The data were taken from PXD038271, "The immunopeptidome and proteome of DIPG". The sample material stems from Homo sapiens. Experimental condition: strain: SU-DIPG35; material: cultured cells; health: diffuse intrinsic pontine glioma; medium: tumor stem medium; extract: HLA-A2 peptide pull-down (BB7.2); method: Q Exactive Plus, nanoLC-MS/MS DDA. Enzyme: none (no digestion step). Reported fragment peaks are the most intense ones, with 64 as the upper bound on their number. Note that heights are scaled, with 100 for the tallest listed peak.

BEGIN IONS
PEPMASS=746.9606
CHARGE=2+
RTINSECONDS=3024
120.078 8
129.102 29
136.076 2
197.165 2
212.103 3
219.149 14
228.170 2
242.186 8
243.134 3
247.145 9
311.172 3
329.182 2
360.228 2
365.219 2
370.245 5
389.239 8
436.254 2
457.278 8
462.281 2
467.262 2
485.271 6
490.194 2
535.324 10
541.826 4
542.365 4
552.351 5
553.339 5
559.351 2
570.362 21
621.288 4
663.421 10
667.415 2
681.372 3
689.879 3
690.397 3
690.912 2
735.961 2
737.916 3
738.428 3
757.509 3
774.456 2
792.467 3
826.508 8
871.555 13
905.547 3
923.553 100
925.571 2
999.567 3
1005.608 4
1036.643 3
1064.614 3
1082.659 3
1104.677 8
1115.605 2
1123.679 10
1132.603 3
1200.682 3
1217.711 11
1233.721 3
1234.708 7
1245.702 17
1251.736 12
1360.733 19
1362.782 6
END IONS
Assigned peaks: 923.553 (y9) | 570.362 (b5) | 1251.736 (y12) | 535.324 (internal-PPGLAV) | 1123.679 (y11) | 242.186 (b2) | 389.239 (y3) | 826.508 (y8) | 457.278 (b4) | 1104.677 (b11) | 1234.708 (y12-NH3) | 552.351 (b5-H2O) | 370.245 (b3) | 553.339 (b5-NH3) | 542.365 (a5) | 1005.608 (b10) | 1036.643 (y10) | 905.547 (y9-H2O) | 1233.721 (y12-H2O) | 311.172 (internal-QSL-H2O) | 243.134 (y2-H2O) | 329.182 (internal-QSL) | 667.415 (b6) | 365.219 (internal-LPPG) | 228.170 (internal-VK) | 559.351 (y5) | 462.281 (y9^2+) | 436.254 (internal-PPGLA)
Candidates, best first:
* LKQSLPPGLAVKEL, probability 0.99
Modifications: none
Formula: C69H121N17O19
Theoretical neutral mass: 1491.9025 Da
Error: +2.8 ppm
Bonds covered: 8 of 13
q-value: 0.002
Protein match: Large ribosomal subunit protein eL38 (RPL38, P63173)
Observed mass: 1491.907 Da
Order not fixed by the main ion series: L1-K2, P7-L9, K12-L14